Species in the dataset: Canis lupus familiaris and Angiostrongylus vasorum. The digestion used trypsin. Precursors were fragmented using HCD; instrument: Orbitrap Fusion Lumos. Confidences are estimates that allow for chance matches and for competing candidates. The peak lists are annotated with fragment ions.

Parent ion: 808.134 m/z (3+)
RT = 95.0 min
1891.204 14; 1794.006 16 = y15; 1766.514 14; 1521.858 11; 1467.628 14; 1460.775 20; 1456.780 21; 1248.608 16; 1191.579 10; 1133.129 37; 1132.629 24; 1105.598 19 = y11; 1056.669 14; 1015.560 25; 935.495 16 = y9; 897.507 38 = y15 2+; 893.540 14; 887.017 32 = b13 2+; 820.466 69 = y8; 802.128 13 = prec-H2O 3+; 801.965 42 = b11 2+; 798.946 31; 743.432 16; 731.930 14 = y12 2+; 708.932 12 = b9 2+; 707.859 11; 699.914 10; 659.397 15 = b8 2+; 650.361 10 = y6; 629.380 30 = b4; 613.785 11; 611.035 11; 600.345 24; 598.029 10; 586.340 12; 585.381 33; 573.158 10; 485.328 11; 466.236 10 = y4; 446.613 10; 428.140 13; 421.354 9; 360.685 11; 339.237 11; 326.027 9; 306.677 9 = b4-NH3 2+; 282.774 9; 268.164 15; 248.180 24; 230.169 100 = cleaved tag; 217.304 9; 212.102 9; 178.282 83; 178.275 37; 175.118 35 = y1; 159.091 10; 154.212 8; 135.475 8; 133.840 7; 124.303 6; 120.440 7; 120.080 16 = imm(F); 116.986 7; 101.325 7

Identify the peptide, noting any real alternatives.
1. [Acetyl]-AASK[TMT6plex]PAYK[TMT6plex]VADIGLASFGR | 0.99

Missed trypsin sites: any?
No cut occurred after K8, so the count is 1.

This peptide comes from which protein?
Adenosylhomocysteinase (A0A0K0D1U0, Angiostrongylus cantonensis), residues 2 to 20.